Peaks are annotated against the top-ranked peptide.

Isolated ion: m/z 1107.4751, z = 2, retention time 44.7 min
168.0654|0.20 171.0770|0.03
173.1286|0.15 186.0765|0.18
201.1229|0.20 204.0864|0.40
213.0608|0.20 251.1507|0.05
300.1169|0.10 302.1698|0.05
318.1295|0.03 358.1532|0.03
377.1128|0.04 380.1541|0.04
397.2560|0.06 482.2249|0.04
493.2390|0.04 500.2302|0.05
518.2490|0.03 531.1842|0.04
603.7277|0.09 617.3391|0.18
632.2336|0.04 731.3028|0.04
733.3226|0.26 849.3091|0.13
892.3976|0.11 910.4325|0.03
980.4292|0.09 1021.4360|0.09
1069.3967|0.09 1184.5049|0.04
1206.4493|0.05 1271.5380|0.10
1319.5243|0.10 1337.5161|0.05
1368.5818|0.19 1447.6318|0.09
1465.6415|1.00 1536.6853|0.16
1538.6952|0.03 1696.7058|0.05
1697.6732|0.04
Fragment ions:
m/z 1465.6415: y12+
m/z 733.3226: y12++
m/z 201.1229: b2+
m/z 1368.5818: y11+
m/z 617.3391: y5+
m/z 1536.6853: y13+
m/z 173.1286: a2+
m/z 892.3976: y7+
m/z 300.1169: internal-TSE-H2O
m/z 1271.5380: y10+
m/z 1021.4360: y8+
m/z 1447.6318: y12-H2O+
m/z 397.2560: y3+
m/z 302.1698: b3+
m/z 251.1507: internal-HL
m/z 1696.7058: y14+
m/z 500.2302: b5-H2O+
m/z 377.1128: internal-SEC[Carbamidomethyl]
m/z 731.3028: b7-H2O+
m/z 1184.5049: y9+
m/z 518.2490: b5+
m/z 318.1295: internal-TSE
m/z 358.1532: internal-GYH
Proposed sequence: TVTSEC[Carbamidomethyl]APPSYEC[Carbamidomethyl]DGYHLK - confident
Calculated monoisotopic mass: 2212.9405 Da
Precursor mass error: -2.2 ppm
Bonds covered: 12 of 18
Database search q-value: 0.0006
Specificity: one end was not made by the enzyme

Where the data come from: This sample is of Dreissena polymorpha origin. Proteolytic enzyme: trypsin. Source instrument: Q Exactive HF.